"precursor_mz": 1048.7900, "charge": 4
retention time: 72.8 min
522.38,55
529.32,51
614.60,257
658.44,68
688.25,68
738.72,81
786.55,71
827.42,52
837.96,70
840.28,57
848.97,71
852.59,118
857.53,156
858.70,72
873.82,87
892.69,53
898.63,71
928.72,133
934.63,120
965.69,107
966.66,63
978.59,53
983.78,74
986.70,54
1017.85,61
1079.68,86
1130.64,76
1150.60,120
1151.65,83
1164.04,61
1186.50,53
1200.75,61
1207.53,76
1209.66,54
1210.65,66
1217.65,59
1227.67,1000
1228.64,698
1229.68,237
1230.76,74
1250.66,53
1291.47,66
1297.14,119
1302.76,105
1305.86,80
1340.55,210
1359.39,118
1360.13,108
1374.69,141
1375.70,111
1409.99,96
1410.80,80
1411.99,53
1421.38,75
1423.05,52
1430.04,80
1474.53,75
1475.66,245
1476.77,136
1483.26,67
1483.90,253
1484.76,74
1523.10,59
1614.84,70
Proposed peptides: not identified

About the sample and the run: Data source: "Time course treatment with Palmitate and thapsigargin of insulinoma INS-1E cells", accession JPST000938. The sample was prepared from Rattus rattus. Protease for the digest: trypsin. Setup: LTQ Orbitrap Velos, CID. Expect fragment mass errors of up to 0.5 m/z.